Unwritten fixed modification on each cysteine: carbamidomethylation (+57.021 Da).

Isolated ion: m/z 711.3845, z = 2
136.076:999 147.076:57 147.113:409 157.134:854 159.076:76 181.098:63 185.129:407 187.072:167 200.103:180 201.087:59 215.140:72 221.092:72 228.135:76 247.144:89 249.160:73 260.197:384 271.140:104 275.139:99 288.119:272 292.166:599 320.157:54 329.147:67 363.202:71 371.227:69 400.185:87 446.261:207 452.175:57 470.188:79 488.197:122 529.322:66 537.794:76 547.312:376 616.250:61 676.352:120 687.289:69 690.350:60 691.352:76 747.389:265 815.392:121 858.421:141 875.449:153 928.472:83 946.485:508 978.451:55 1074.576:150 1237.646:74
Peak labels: [(147.113, "y1 +K"), (260.197, "y2 +I"), (446.261, "y4 +GE"), (547.312, "y5 +T"), (676.352, "y6 +E"), (747.389, "y7 +A"), (946.485, "y9 +AQ"), (1074.576, "y10 +K"), (537.794, "y10^2+"), (1237.646, "y11 +Y"), (185.129, "b2 +AI"), (371.227, "y3-H2O"), (928.472, "y9-H2O"), (157.134, "a2"), (159.076, "internal TG"), (187.072, "internal GE"), (200.103, "internal AQ"), (201.087, "internal AE"), (271.140, "internal AQA"), (288.119, "internal ETG"), (292.166, "internal YK"), (329.147, "internal QAE"), (363.202, "internal YKA"), (400.185, "internal AQAE"), (136.076, "imm. Y")]
Top candidate: AIYKAQAETGEIK
P(correct): 99%
Molecular formula: C63H104N16O21
Mass error: -1.2 ppm
Backbone bonds with an ion: 9 of 12
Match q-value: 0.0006
Order not fixed by the main ion series: A1-I2, A5-Q6, G10-E11

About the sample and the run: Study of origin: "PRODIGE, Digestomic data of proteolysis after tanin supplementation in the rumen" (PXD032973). The sample was sourced from Medicago x varia. The samples were not digested with a protease.